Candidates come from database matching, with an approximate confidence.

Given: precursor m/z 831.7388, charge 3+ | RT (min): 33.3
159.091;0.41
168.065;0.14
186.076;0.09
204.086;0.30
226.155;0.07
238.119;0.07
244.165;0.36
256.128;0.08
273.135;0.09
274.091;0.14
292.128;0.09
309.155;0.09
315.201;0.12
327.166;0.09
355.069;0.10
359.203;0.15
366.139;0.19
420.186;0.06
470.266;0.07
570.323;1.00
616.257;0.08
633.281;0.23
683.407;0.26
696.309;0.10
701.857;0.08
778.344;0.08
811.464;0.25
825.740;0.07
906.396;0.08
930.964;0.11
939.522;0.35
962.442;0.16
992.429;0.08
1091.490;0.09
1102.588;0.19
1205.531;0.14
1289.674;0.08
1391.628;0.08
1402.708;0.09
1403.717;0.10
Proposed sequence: SGSSSNIGSNTVNWYQQLPGTAPK (high)
Error: +0.6 ppm
Intensity explained: 71%
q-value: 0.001
Measured neutral mass: 2492.195 Da
Specificity: one end was not made by the enzyme
Stretches of unproven order: S1-I7, G8-T11, P19-T21, P23-K24
Fragment assignments: y6 = 570.32, Imm-W = 159.09, y2 = 244.17, y9 = 939.52, y7 = 683.41, y8 = 811.46, b7 = 633.28, y10 = 1102.59, b13 = 1205.53, y3 = 315.20, y17++ = 930.96, y12 isotope = 1403.72, y12 = 1402.71, internal-PGTA = 327.17, b12 = 1091.49, internal-YQ = 292.13, b7-NH3 = 616.26, y12++ = 701.86, b11 = 992.43, internal-PGT = 256.13, y2-H2O = 226.16, y9++ = 470.27, p-H2O+++ = 825.74, internal-PGT-H2O = 238.12, internal-YQQ = 420.19

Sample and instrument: Experimental condition: material: plasma. Proteolysis was carried out with trypsin. For these spectra the fragmentation method was HCD.